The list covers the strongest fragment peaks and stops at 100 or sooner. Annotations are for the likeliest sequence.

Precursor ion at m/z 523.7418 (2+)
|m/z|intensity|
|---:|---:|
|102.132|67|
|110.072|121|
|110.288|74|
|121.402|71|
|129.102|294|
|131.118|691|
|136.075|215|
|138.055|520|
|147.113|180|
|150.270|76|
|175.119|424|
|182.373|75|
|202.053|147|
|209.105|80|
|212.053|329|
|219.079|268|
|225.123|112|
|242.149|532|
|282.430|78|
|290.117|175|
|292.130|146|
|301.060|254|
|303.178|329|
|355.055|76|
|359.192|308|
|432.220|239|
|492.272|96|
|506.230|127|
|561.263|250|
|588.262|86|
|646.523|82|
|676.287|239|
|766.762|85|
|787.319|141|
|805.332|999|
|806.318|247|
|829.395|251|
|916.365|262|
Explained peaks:
ion	m/z
y1+	175.119
y3+	303.178
y4+	432.220
y5+	561.263
y6+	676.287
y7+	805.332
b2+	242.149
y7-H2O+	787.319
y8-NH3+	916.365
b2-NH3+	225.123
Top candidate: LQEDEEAGR [99%]
Matched intensity: 40%
Bonds covered: 6 of 8
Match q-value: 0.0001
From protein: Regulatory protein YlbF (ylbF, O34412)
Protein's organism: Bacillus subtilis
Measured neutral mass: 1045.469 Da

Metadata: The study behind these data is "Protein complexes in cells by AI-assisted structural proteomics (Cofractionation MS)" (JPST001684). The sample was taken from Bacillus subtilis subsp. subtilis str. 168. The sample: strain: 168. Proteolytic enzyme: trypsin. The measurements were made on Q Exactive.